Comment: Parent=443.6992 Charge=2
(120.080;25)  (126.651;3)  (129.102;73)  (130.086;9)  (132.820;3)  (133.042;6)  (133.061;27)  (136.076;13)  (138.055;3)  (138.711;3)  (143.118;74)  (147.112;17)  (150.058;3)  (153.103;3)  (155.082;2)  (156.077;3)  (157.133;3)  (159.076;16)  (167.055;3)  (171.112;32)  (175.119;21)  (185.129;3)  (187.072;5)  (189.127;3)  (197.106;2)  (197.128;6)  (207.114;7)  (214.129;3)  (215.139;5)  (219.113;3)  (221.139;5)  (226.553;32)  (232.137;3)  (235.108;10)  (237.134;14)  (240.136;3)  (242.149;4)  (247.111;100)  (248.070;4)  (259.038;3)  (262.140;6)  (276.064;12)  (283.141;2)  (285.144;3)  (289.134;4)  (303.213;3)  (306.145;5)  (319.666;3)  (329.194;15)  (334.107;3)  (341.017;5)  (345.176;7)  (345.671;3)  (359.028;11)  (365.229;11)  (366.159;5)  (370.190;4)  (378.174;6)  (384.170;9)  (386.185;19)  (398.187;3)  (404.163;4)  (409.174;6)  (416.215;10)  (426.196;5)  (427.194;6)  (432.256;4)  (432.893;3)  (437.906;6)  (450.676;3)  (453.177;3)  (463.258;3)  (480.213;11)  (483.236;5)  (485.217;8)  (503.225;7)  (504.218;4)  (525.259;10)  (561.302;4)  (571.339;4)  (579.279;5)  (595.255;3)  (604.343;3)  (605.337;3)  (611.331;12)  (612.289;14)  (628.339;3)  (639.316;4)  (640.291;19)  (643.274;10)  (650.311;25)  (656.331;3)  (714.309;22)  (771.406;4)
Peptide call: DC[+57.0215]KVHPM (prob. 99%)
Elemental formula: C36H59N11O11S2
Precursor mass error: +0.2 ppm
Matched intensity: 26%
Bonds covered: 6 of 6
Organism: Fervidobacterium pennivorans
Neutral mass: 885.384 Da
Ion assignments:
* 247.11 = y(2)
* 386.19 = y(6)(2+)
* 640.29 = b(5)
* 612.29 = a(5)
* 611.33 = y(5)
* 276.06 = b(2)
* 365.23 = internal-KVH
* 525.26 = internal-C[+57.0215]KVH
* 384.17 = y(3)
* 485.22 = b(4)-18
* 503.23 = b(4)
* 133.04 = imm C(cam)
* 366.16 = y(3)-18
* 483.24 = y(4)
* 404.16 = b(3)
* 248.07 = a(2)
* 150.06 = y(1)

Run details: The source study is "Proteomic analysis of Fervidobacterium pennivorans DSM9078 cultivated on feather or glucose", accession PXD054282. Biological source: Fervidobacterium pennivorans DSM 9078. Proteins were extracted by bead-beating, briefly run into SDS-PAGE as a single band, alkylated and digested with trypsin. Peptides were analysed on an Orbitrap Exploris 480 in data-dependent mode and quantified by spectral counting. Recorded for this sample: strain: DSM 9078; genome: CP003260. Digestion of the proteins employed trypsin. Measurements were performed with Orbitrap Exploris 480 as the instrument.